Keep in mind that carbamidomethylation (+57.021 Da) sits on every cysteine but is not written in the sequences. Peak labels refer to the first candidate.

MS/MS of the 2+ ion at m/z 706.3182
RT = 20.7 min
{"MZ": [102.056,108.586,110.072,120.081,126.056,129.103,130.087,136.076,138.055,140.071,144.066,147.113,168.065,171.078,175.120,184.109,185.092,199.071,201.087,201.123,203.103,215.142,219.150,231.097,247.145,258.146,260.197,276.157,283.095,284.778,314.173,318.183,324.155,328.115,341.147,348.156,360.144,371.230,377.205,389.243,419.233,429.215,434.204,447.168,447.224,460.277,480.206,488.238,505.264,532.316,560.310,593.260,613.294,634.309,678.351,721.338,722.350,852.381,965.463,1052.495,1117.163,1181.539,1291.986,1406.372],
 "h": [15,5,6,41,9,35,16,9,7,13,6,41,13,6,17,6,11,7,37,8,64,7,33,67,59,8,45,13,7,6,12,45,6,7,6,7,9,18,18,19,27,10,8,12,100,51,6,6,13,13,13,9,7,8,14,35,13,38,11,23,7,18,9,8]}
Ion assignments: [(147.113, "y_1 +K"), (276.157, "y_2 +E"), (377.205, "y_3 +T"), (505.264, "y_4 +Q"), (634.309, "y_5 +E"), (721.338, "y_6 +S"), (852.381, "y_7 +M"), (965.463, "y_8 +L"), (1052.495, "y_9 +S"), (1181.539, "y_10 +E"), (231.097, "b_2 +TE"), (360.144, "b_3 +E"), (447.168, "b_4 +S"), (129.103, "y_1-H2O"), (130.087, "y_1-NH3"), (258.146, "y_2-H2O"), (488.238, "y_4-NH3"), (203.103, "a_2"), (102.056, "imm E")]
Proposed peptide: TEESLMSEQTEK
Probability correct: 0.99
Modifications: none
Theoretical neutral mass: 1410.6184 Da
Bonds covered: 10 of 11
Neutral mass: 1410.622 Da
Order not shown by the fragments: T1-E2

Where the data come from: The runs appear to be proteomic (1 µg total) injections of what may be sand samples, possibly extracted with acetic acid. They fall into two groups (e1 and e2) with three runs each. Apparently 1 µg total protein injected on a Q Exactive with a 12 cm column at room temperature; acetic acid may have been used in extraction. Enzyme used for proteolysis: trypsin. The fragmentation method was HCD.